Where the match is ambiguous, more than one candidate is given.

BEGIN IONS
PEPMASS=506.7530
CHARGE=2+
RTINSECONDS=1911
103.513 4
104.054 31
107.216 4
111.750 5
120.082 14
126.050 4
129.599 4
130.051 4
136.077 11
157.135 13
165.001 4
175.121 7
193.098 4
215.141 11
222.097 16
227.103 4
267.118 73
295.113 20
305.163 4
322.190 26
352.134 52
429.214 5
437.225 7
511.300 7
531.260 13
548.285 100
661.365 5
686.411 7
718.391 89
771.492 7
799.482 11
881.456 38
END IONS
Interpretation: MYGIPEFR
Reliability: almost certain, 99%
Calculated monoisotopic mass: 1011.4848 Da
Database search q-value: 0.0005
Peptide ends: one end was not made by the enzyme
Interpreted peaks: 104.05 (imm. M); 120.08 (imm. F); 136.08 (imm. Y); 175.12 (y(1)); 227.10 (internal PE); 267.12 (a(2)); 295.11 (b(2)); 305.16 (y(2)-NH3); 322.19 (y(2)); 352.13 (b(3)); 531.26 (y(4)-NH3); 548.29 (y(4)); 661.37 (y(5)); 718.39 (y(6)); 881.46 (y(7))

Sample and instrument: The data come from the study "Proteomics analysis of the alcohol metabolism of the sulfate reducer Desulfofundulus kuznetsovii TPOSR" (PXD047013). Origin (species): Desulfofundulus sp. TPOSR. Experimental condition: strain: TPOSR (DSM 110707); genome: GCF_011393055.1; material: cells; treatment: methanol (20 mM) as electron donor; time: mid-exponential phase. Digestion protease: trypsin. MS instrument: Orbitrap Exploris 480 | fragmentation: HCD.